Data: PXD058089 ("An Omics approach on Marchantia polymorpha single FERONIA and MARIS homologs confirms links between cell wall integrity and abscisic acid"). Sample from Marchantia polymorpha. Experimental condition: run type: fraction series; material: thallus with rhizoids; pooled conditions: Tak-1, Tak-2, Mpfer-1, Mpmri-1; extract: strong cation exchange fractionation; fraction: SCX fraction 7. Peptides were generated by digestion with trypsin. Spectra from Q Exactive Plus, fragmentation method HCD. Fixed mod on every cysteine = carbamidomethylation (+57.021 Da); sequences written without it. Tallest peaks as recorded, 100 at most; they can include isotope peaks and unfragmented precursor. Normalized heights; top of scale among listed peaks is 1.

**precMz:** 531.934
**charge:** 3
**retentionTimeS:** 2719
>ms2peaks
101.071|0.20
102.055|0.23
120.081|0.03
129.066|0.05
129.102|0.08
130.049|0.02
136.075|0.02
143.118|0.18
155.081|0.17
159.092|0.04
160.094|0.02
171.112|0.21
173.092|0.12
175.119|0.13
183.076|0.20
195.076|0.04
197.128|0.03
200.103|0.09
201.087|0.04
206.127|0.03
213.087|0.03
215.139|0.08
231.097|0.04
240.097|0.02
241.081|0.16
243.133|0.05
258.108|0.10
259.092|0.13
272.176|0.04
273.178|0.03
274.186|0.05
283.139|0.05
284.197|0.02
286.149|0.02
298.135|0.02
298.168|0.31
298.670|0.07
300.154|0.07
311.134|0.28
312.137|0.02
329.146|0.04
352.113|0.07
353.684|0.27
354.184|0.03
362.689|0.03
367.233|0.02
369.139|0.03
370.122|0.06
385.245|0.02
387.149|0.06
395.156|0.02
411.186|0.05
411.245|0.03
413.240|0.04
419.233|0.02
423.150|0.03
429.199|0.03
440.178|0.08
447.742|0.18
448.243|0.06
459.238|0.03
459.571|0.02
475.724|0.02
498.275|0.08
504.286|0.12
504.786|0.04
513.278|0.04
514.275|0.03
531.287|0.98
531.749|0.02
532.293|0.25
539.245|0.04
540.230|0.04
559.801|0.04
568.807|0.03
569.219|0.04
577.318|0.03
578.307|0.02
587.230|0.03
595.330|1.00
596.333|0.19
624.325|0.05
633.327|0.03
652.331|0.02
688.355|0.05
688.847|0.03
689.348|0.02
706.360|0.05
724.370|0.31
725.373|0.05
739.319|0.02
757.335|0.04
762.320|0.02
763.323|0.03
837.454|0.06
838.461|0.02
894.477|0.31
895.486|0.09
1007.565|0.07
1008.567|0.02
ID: EAQEEIGLEPSHVR
Conf.: 99%
Other contenders: none
Mods: none
Share of listed intensity explained: 72%
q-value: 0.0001
Protein: Nudix hydrolase domain-containing protein (AXG93_3102s1020, A0A176WB02)
Protein's organism: Marchantia polymorpha
Marked peaks: y1 +R = 175.119, y2 +V = 274.186, y3 +H = 411.245, y3^2+ = 206.127, y4 +S = 498.275, y5 +P = 595.330, y5^2+ = 298.168, y6 +E = 724.370, y6^2+ = 362.689, y7 +L = 837.454, y7^2+ = 419.233, y8 +G = 894.477, y8^2+ = 447.742, y9 +I = 1007.565, y9^2+ = 504.286, y10^2+ +E = 568.807, y11^2+ +E = 633.327, b2 +EA = 201.087, b3 +Q = 329.146, b5 +EE = 587.230, b7 +IG = 757.335, y5-H2O = 577.318, y5-NH3 = 578.307, y6-H2O = 706.360, y6-H2O^2+ = 353.684, y10-H2O^2+ = 559.801, y11-H2O^2+ = 624.325, y12-H2O^2+ = 688.355, y12-NH3^2+ = 688.847, b2-H2O = 183.076, b3-H2O = 311.134, b4-H2O = 440.178, b5-H2O = 569.219, b7-H2O = 739.319, a1 = 102.055, a2 = 173.092, IG-CO internal = 143.118, IG internal = 171.112, AQ internal = 200.103, EI-CO internal = 215.139, EE-CO internal = 231.097, QE-H2O internal = 240.097, EE-H2O internal = 241.081, EI internal = 243.133, QE internal = 258.108, EE internal = 259.092, IGL internal = 284.197, EIG internal = 300.154, QEE-H2O internal = 369.139, QEE internal = 387.149, EIGL internal = 413.240, EEIG internal = 429.199, immonium Q = 101.071, y5^2+ isotope = 298.670, b3-H2O isotope = 312.137, y6-H2O^2+ isotope = 354.184, y8^2+ isotope = 448.243, y9^2+ isotope = 504.786, y5 isotope = 596.333, y12-NH3^2+ isotope = 689.348, y6 isotope = 725.373, y7 isotope = 838.461, y8 isotope = 895.486, y9 isotope = 1008.567